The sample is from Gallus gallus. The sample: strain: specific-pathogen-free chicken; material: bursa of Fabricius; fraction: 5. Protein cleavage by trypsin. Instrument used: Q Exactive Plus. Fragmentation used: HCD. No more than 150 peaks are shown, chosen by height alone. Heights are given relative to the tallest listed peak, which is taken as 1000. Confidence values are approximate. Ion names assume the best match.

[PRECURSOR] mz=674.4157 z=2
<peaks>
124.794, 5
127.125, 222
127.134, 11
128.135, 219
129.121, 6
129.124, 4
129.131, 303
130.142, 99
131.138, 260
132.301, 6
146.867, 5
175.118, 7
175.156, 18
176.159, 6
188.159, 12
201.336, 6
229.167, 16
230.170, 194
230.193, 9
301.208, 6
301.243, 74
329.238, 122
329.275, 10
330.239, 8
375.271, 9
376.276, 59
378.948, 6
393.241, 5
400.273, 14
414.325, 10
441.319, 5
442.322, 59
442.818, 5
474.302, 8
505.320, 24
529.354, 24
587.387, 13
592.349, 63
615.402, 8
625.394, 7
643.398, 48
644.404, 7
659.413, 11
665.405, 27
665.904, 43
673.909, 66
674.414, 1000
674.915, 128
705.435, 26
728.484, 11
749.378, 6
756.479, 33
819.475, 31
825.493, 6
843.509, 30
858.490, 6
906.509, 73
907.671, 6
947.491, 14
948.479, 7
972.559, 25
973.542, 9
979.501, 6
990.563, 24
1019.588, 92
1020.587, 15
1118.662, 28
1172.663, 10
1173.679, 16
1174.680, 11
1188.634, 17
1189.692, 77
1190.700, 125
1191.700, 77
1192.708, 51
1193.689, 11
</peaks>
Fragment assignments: 376.276 is y1+ +K[TMT6plex]; 505.320 is y2+ +E; 592.349 is y3+ +S; 705.435 is y4+ +L; 819.475 is y5+ +N; 906.509 is y6+ +S; 1019.588 is y7+ +L; 329.238 is b1+ +[TMT6plex]-V; 442.322 is b2+ +L; 529.354 is b3+ +S; 643.398 is b4+ +N; 756.479 is b5+ +L; 843.509 is b6+ +S; 972.559 is b7+ +E; 825.493 is b6-H2O+; 301.243 is a1+; 414.325 is a2+; 615.402 is a4+; 728.484 is a5+; 665.405 is p-H2O++; 665.904 is p-NH3++; 674.414 is p++; 230.170 is tag ion; 127.125 is reporter ion; 127.134 is reporter ion; 128.135 is reporter ion; 129.131 is reporter ion; 130.142 is reporter ion; 131.138 is reporter ion; 330.239 is b1+ M+1; 644.404 is b4+ M+1; 674.915 is p++ M+1; 1020.587 is y7+ M+1
Best hit: [TMT6plex]-VLSNLSEK[TMT6plex] [near certain, 99%]
Mods: a TMT 6/10/11-plex tag on the N-terminus and a TMT 6/10/11-plex tag on K8; Calculated mass: 1346.8175 Da; Error: -0.5 ppm; Bonds covered: 7 of 7; Precursor neutral mass: 1346.817 Da; Stretches of unproven order: none